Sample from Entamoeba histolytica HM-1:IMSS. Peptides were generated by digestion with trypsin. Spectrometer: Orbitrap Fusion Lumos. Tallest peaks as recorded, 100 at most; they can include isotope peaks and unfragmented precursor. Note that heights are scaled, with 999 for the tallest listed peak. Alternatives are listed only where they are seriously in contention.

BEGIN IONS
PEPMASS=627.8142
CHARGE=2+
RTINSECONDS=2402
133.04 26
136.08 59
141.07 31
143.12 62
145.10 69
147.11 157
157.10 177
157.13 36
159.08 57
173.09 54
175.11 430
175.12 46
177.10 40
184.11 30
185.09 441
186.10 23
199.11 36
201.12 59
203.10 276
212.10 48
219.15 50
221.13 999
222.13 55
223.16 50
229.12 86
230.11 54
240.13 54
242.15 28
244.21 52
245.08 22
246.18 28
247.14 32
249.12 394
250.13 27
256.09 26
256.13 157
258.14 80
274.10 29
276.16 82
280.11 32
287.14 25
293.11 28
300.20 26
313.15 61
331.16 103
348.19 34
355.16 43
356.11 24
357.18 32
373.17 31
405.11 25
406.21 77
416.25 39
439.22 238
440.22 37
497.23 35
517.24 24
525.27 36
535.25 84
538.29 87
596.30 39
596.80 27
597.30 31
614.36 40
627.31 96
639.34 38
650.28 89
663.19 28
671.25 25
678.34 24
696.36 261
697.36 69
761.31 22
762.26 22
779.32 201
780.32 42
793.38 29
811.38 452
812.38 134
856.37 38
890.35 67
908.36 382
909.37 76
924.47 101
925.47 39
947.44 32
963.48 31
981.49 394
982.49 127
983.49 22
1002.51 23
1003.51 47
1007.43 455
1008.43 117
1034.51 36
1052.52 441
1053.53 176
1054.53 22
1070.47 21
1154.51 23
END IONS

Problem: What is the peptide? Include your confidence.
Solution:
  TTAGIDGTVYEK, 99%

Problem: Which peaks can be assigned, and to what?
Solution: y1 +K (147.11), y2 +E (276.16), y3 +Y (439.22), y4 +V (538.29), y5 +T (639.34), y6 +G (696.36), y7 +D (811.38), y8 +I (924.47), y9 +G (981.49), y10 +A (1052.52), b2 +TT (203.10), b4 +AG (331.16), y2-H2O (258.14), y6-H2O (678.34), y7-H2O (793.38), y9-H2O (963.48), y10-H2O (1034.51), b2-H2O (185.09), b3-H2O (256.13), b4-H2O (313.15), a2 (175.11), int. GT-H2O (141.07), int. TA-CO (145.10), int. GT (159.08), int. TA (173.09), int. TV (201.12), int. TAG-H2O (212.10), int. ID (229.12), int. TAG (230.11), int. AGI (242.15), int. DGT-H2O (256.09), int. DGT (274.10), int. YE (293.11), int. AGID (357.18), int. DGTV (373.17), imm Y (136.08), b2-H2O 13C (186.10), y3 13C (440.22), y6 13C (697.36), y7 13C (812.38), y8 13C (925.47), y9 13C (982.49), y9 13C2 (983.49), y10 13C (1053.53), y10 13C2 (1054.53)
Likely co-fragmented peptide: TFVEEDEC(cam)VK (2+), giving y2 (246.18), b2 (249.12), b3 (348.19), y3 (406.21), y4 (535.25), y5 (650.28), y6 (779.32), y7 (908.36), y8 (1007.43)